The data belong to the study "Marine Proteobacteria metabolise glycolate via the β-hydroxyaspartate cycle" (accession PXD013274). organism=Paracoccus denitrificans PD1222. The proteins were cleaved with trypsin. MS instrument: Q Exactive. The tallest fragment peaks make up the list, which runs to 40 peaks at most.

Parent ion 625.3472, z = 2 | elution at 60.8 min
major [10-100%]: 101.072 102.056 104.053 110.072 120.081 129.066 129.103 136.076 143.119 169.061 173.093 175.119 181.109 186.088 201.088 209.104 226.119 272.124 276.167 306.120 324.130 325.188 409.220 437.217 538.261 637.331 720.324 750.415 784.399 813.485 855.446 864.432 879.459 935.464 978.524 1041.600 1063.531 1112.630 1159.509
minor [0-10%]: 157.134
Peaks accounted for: 175.119 = y1 | 276.167 = y2 | 813.485 = y7 | 1041.600 = y9 | 1112.630 = y10 | 209.104 = b2 | 324.130 = b3 | 437.217 = b4 | 306.120 = b3-H2O | 181.109 = a2 | 110.072 = Imm-H
Leading candidate: HADLPILVDTR, very strong, 99%
Modifications: none
Calculated monoisotopic mass: 1248.6826 Da
Precursor mass error: -2.2 ppm
Bonds covered: 6 of 10
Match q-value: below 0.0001
Source protein: Substrate-binding region of ABC-type glycine betaine transport system (Pden_4881, A1BBP7)
Taxon: Paracoccus denitrificans
Precursor neutral mass: 1248.680 Da
Residues whose order the peaks leave open: P5-D9
Likely co-fragmented peptide: EAAVELVEYAR [z=2] - 201.088 = b2 | 272.124 = b3 | 409.220 = y3 | 538.261 = y4 | 637.331 = y5 | 750.415 = y6 | 879.459 = y7 | 978.524 = y8